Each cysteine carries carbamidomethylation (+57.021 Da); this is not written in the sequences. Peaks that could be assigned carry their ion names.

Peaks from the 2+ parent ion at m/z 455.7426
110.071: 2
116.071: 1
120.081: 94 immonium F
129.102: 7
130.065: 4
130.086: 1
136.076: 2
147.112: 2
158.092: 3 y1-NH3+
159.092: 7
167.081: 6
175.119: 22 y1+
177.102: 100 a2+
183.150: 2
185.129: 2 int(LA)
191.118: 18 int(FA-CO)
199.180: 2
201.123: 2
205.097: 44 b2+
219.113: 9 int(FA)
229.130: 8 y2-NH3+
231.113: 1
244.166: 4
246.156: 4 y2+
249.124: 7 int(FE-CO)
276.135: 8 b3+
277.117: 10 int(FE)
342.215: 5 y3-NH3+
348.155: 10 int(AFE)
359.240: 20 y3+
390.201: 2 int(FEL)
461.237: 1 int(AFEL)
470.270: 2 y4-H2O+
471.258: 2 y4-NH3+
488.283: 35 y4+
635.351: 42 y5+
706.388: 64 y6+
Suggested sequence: GFAFELAR
Conf.: 0.99
Modifications: none
Precursor error: -0.2 ppm
Cleavages seen: 6 of 7
Protein match: Uncharacterized protein (LOC101255347, A0A3Q7FZZ4)
Protein's organism: Solanum lycopersicum

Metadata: The analysed material came from Solanum lycopersicum. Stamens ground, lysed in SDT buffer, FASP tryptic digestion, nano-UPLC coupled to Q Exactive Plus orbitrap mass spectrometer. The sample: strain: Micro-Tom; material: stamens from 10 mm floral buds. The peptides come from proteins digested with trypsin.